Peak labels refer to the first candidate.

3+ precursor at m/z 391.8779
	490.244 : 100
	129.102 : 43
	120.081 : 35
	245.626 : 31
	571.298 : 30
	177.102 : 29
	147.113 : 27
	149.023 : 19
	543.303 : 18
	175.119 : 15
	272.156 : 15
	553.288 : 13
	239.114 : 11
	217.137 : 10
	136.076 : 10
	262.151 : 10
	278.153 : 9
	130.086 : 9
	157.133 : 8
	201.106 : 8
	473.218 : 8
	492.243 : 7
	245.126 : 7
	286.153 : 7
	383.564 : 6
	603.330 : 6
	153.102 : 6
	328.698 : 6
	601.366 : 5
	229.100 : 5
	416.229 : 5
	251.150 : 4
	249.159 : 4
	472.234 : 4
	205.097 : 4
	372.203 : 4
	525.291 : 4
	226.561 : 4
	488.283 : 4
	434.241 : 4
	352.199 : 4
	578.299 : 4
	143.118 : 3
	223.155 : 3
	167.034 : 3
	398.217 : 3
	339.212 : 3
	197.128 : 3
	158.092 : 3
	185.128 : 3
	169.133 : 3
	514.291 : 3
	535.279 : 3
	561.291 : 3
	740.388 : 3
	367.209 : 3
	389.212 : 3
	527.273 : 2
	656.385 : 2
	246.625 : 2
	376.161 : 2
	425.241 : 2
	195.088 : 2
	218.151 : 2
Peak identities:
* 120.081 = imm F
* 158.092 = y1-NH3
* 175.119 = y1
* 177.102 = a2
* 201.106 = PM-CO internal
* 205.097 = b2
* 223.155 = HI-CO internal
* 229.100 = PM internal
* 239.114 = TH internal
* 245.126 = y2-NH3
* 245.626 = y4²⁺
* 251.150 = HI internal
* 262.151 = y2
* 286.153 = b5²⁺
* 352.199 = THI internal
* 367.209 = KTH internal
* 376.161 = y3-NH3
* 416.229 = b4-H2O
* 434.241 = b4
* 472.234 = y4-H2O
* 473.218 = y4-NH3
* 490.244 = y4
* 543.303 = a5
* 553.288 = b5-H2O
* 571.298 = b5
* 603.330 = y5
* 740.388 = y6
Match: GFKTHIPMSR (confidence 0.99)
Chemical formula: C52H84N16O13S
Precursor error: -0.5 ppm
Explained intensity: 60%
Cleavages seen: 6 of 9
Protein: Aspartate--tRNA ligase (aspS, H9UEJ4)
Position in protein: 318-327
Protein's organism: Fervidobacterium pennivorans
Precursor neutral mass: 1172.612 Da

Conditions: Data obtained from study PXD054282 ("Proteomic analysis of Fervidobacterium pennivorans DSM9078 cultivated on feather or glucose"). The sample was prepared from Fervidobacterium pennivorans DSM 9078. Sample conditions: strain: DSM 9078; genome: CP003260. Digestion of the proteins employed trypsin. Tandem mass spectra were obtained on Orbitrap Exploris 480.